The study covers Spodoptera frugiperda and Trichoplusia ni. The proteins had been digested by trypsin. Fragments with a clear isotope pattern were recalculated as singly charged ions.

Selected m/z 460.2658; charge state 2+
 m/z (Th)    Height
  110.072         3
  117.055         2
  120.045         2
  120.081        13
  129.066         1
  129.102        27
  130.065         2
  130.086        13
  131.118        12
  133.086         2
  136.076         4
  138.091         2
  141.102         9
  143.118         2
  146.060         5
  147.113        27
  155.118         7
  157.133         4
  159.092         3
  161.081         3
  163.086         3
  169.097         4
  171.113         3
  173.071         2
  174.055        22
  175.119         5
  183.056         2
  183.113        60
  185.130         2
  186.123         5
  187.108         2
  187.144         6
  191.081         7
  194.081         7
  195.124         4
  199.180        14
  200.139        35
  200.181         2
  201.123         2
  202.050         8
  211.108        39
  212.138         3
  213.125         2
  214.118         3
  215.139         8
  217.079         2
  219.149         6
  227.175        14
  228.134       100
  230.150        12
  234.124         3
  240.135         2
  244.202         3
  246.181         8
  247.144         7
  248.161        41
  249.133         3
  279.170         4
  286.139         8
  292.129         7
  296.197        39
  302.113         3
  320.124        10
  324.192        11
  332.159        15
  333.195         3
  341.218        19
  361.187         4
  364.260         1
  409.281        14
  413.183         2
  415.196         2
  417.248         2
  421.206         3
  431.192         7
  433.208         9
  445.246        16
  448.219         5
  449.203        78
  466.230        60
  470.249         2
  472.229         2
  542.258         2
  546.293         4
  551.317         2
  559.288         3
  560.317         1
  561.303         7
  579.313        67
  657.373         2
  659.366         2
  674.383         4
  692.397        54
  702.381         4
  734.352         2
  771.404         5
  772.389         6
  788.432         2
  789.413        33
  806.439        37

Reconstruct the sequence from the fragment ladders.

Precursor m/z = 460.2658, charge = 2+, neutral mass = 918.517 Da.

From the C-terminus, the y series, with water plus one proton (19.018) as its origin:
y1 147.113: +128.095 = K
y2 248.161: +101.048 = T
y? 466.230: +218.069 = possibly A + M(+15.99), or M + S (order not shown)
y? 579.313: +113.083 = L/I
y? 692.397: +113.084 = L/I
y? 806.439: +114.042 = N
Last y ion to whole peptide (MH+): 113.09 = L/I

For the b series, read from the N-terminus and start from a proton (1.007):
b2 228.134: +227.127 = possibly A + R, or L/I + N, or Q + V (order not shown)
b3 341.218: +113.084 = L/I

Together the steps give LNLL[gap 218.069]TK, with each open stretch written as its mass. Each L may be isoleucine.

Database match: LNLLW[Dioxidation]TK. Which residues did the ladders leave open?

W[Dioxidation] accounts for the 218.069 gap (calc. 218.069).
Whole peptide: calculated 918.517 Da, measured 918.517.

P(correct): 0.90
What each peak is: 228.134 b2 | 449.203 y3-NH3 | 579.313 y4 | 466.230 y3 | 692.397 y5 | 248.161 y2 | 211.108 b2-NH3 | 806.439 y6 | 200.139 a2 | 789.413 y6-NH3 | 147.113 y1 | 129.102 y1-H2O | 341.218 b3 | 445.246 int(LLW[Dioxidation]) | 332.159 int(LW[Dioxidation]) | 227.175 int(LL) | 199.180 int(LL-CO) | 130.086 y1-NH3 | 230.150 y2-H2O | 324.192 b3-NH3 | 320.124 int(W[Dioxidation]T) | 433.208 int(LW[Dioxidation]T) | 292.129 int(W[Dioxidation]T-CO) | 561.303 y4-H2O | 448.219 y3-H2O | 674.383 y5-H2O | 546.293 int(LLW[Dioxidation]T) | 302.113 int(W[Dioxidation]T-H2O) | 559.288 int(NLLW[Dioxidation]) | 159.092 imm. W | 415.196 int(LW[Dioxidation]T-H2O) | 788.432 y6-H2O